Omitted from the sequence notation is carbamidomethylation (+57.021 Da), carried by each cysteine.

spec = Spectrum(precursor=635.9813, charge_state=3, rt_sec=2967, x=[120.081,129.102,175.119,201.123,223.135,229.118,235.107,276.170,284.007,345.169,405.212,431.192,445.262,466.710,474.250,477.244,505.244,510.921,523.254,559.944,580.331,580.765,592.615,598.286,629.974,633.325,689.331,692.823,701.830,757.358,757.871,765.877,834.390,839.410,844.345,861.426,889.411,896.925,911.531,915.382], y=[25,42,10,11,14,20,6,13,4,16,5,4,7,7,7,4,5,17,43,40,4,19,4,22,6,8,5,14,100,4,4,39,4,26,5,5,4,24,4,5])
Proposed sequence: IDFKELDIAGDEDNRR [near certain]
Calculated mass: 1904.9228 Da
Bonds covered: 12 of 15
Protein: SH3 domain-binding glutamic acid-rich protein (SH3BGR, P55822)
Residues: 95-110
Precursor neutral mass: 1904.922 Da
Ions assigned:
120.081	immonium F
175.119	y1
201.123	a2
223.135	y3^2+
229.118	b2
276.170	int(FK)
345.169	y5^2+
405.212	int(FKE)
431.192	y7^2+
445.262	y3
466.710	y8^2+
510.921	y13^3+
523.254	y9^2+
559.944	y14^3+
580.765	y10^2+
598.286	y15^3+
629.974	prec-H2O^3+
633.325	b5
689.331	y5
692.823	y12-H2O^2+
701.830	y12^2+
757.358	y13-NH3^2+
765.877	y13^2+
839.410	y14^2+
844.345	y7-NH3
861.426	b7
896.925	y15^2+
915.382	y8-NH3

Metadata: This one is from Homo sapiens. The digestion used trypsin. Fragmentation used: HCD.